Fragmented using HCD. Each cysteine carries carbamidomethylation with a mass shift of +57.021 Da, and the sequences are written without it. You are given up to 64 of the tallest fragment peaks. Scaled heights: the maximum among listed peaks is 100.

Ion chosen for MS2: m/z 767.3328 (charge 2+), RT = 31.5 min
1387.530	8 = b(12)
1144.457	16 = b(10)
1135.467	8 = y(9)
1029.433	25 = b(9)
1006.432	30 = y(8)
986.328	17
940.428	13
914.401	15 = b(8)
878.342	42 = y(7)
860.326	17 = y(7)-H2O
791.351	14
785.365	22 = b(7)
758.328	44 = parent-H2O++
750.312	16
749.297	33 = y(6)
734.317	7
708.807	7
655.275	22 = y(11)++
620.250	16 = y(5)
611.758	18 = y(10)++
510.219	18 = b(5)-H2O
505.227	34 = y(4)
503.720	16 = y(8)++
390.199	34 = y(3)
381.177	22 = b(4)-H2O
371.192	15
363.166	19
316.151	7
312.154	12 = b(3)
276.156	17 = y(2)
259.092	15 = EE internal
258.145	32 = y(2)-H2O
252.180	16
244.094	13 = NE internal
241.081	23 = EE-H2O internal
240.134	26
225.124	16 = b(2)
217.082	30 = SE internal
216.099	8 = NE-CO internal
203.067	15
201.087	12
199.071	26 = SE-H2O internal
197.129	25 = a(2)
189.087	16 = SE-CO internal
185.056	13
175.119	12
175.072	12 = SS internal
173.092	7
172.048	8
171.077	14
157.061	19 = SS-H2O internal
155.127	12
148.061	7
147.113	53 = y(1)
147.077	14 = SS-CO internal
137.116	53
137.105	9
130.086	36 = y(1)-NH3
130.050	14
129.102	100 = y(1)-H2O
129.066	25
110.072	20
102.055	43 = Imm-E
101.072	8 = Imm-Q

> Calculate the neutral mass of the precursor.
1532.651 Da, where the mass equals 2 times (m/z − 1.00728).

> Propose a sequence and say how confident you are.
[Gln->pyro-Glu]-QISSEKEEDDNEK, 0.99

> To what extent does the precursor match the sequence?
The error is +2.1 ppm, given a calculated m/z of 767.3312.

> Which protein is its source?
Protein CDV3 homolog (CDV3, Q9UKY7), residues 104 to 116.

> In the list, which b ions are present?
b2, b3, b7, b8, b9, b10 and b12.